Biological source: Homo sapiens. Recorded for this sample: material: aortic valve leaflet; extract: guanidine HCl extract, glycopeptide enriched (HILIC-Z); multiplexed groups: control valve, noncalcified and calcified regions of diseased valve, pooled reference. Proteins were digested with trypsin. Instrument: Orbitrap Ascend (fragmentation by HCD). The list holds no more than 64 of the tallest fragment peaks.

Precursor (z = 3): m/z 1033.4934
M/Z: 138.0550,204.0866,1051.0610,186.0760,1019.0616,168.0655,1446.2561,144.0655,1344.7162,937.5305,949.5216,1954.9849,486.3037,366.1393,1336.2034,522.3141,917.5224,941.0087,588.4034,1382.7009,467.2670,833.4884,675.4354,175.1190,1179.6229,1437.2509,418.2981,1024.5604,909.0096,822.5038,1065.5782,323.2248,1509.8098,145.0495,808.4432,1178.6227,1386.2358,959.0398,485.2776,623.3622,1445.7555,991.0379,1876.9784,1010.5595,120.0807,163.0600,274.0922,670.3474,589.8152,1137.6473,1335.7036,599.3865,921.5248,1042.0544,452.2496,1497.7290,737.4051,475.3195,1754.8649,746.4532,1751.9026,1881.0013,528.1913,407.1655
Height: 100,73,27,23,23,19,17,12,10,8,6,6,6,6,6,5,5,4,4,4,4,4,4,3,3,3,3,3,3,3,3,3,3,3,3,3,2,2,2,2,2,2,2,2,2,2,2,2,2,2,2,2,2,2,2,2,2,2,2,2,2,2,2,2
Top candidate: (tmtpro)-M(ox)IENGSLSFLPTLR with an N-glycan of about 1200 Da, composition not settled [fairly confident, 90%]
Precursor neutral mass: 3097.458 Da
Peak labels:
* 175.12 = y1
* 486.30 = y4
* 599.39 = y5
* 746.45 = y6
* 833.49 = y7
* 452.25 = b1
* 138.06 = oxonium HexNAc fragment
* 144.07 = oxonium HexNAc fragment
* 168.07 = oxonium HexNAc-2H2O
* 186.08 = oxonium HexNAc-H2O
* 204.09 = oxonium HexNAc
* 366.14 = oxonium HexHexNAc
* 528.19 = oxonium Hex2HexNAc
* 949.52 = Y0^2
* 1051.06 = Y1^2
* 120.08 = immonium F